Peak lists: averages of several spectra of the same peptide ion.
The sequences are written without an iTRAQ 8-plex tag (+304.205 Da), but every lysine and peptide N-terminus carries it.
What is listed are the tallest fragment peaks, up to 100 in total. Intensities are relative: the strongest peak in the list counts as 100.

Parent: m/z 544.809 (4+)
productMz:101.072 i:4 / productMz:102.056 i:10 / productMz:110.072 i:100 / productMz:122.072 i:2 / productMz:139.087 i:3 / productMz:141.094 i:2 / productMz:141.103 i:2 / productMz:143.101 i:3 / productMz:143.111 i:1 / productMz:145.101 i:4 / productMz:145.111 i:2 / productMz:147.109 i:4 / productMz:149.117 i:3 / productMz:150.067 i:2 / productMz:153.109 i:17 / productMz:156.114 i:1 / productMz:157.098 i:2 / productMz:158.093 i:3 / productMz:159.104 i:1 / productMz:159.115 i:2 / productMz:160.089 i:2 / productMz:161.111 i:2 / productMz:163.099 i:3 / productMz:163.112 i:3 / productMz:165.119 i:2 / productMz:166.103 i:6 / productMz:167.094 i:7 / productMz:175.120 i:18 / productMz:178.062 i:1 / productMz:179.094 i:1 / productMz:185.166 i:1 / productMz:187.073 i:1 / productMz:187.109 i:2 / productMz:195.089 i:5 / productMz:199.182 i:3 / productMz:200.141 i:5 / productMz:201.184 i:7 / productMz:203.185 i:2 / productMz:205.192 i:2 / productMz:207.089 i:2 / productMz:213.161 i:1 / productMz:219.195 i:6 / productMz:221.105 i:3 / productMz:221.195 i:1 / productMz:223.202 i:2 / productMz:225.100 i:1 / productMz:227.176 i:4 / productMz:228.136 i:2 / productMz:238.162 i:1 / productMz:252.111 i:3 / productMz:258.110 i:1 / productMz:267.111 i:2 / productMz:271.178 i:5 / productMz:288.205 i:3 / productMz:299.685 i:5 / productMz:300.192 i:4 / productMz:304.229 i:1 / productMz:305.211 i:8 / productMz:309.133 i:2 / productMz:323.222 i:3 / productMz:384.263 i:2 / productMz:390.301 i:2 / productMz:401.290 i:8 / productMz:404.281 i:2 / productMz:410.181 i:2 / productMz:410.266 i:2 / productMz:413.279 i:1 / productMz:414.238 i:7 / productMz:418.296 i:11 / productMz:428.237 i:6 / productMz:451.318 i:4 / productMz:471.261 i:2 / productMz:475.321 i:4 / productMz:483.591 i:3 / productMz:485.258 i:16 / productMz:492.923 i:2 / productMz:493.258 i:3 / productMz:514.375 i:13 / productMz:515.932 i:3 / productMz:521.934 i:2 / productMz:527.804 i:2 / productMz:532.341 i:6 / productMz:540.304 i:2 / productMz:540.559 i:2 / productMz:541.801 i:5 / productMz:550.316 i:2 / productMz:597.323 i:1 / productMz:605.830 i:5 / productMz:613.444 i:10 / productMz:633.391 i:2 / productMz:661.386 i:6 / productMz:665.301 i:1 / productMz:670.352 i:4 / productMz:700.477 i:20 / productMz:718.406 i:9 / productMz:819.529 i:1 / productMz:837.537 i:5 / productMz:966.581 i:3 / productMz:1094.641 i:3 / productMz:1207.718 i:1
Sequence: IGGEGHNLQEHSVILIR
Posterior probability: 0.99
Calculated monoisotopic mass: 2175.2067 Da
Explained intensity: 72%
Backbone bonds with an ion: 16 of 16
Source protein: Small ribosomal subunit protein uS12 (rpsL, P0A7S3)
Peak annotations: 101.072 Imm-Q; 102.056 Imm-E; 110.072 Imm-H; 158.093 y1-NH3; 159.115 internal SV-CO; 167.094 internal GH-CO; 175.120 y1; 185.166 internal VI-CO; 187.073 internal GE; 187.109 internal SV; 195.089 internal GH; 199.182 internal IL-CO; 200.141 internal NL-CO; 207.089 internal HS-H2O; 213.161 internal VI; 225.100 internal HS; 227.176 internal IL; 228.136 internal NL; 252.111 internal HN; 258.110 internal QE; 267.111 internal EH; 271.178 y2-NH3; 288.205 y2; 300.192 internal SVI; 305.211 tag ion; 309.133 internal GHN; 384.263 y3-NH3; 390.301 a1; 401.290 y3; 410.266 y7-H2O²⁺; 413.279 internal SVIL; 418.296 b1; 428.237 b6²⁺; 475.321 b2; 485.258 b7²⁺; 492.923 b11³⁺; 493.258 internal HNLQ; 514.375 y4; 521.934 b12³⁺; 532.341 b3; 540.304 p-H2O⁴⁺; 540.559 p-NH3⁴⁺; 541.801 b8²⁺; 597.323 b9-NH3²⁺; 605.830 b9²⁺; 613.444 y5; 633.391 a4; 661.386 b4; 670.352 b10²⁺; 700.477 y6; 718.406 b5; 819.529 y7-H2O; 837.537 y7; 966.581 y8; 1094.641 y9; 1207.718 y10

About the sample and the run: The sample was obtained from Escherichia coli. The technique used to fragment the peptides was HCD.